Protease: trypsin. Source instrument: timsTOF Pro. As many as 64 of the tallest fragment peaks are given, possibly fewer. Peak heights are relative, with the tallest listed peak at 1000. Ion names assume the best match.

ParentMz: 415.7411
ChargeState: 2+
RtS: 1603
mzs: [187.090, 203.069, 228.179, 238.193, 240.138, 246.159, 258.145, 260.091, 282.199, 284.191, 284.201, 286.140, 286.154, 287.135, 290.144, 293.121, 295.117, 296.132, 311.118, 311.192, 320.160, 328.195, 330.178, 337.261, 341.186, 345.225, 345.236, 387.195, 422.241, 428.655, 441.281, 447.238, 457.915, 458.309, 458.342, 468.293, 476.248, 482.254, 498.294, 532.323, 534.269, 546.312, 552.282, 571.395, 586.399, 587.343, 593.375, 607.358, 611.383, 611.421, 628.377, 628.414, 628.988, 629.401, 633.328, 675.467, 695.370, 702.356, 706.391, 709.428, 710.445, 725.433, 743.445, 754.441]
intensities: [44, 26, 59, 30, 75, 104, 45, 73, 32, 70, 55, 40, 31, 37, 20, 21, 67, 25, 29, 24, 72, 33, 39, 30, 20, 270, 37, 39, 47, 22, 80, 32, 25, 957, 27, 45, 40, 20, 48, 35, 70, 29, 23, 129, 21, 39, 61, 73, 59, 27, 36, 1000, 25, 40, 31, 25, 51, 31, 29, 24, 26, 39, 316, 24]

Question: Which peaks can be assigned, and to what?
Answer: 246.16 y2 +AR | 345.23 y3 +V | 458.31 y4 +L | 571.40 y5 +L | 628.41 y6 +G | 743.45 y7 +D | 203.07 b2 +SD | 260.09 b3 +G | 328.20 y3-NH3 | 441.28 y4-NH3 | 611.38 y6-NH3 | 725.43 y7-H2O | 284.20 int(GLL) | 286.14 int(DGL)

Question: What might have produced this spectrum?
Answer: SDGLLVAR
How sure: 99%
Competing matches: none in contention

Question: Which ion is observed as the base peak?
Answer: That peak, m/z 628.414, is y6: the last 6 residues (GLLVAR), charge 1+.